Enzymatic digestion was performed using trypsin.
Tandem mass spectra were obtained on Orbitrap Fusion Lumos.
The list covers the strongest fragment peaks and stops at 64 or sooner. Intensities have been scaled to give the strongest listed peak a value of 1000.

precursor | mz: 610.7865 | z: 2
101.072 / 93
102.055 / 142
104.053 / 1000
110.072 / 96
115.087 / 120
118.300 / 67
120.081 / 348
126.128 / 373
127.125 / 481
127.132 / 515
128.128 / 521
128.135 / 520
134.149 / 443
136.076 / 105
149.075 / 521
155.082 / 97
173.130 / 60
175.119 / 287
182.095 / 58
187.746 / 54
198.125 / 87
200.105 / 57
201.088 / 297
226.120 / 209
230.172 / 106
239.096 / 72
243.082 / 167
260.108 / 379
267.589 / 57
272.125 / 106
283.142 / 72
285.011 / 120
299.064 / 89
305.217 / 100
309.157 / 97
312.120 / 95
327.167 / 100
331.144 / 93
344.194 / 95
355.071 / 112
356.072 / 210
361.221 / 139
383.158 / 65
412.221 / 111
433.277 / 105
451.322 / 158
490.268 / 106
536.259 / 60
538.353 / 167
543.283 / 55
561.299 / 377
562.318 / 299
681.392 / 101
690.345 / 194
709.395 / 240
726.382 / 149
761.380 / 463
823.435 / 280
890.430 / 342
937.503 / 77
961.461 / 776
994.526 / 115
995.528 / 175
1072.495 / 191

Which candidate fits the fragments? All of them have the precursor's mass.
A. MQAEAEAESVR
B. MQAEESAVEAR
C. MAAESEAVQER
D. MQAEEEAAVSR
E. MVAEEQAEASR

MQAEAEAESVR, labeled A.

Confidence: 99%
Assignments:
101.072: imm Q
102.055: imm E
104.053: imm M
175.119: y1
243.082: b2-NH3
260.108: b2
272.125: int AEA
331.144: b3
344.194: y3-NH3
361.221: y3
490.268: y4
536.259: y10-H2O²⁺
543.283: y5-H2O
561.299: y5
690.345: y6
761.380: y7
890.430: y8
961.461: y9
1072.495: y10-NH3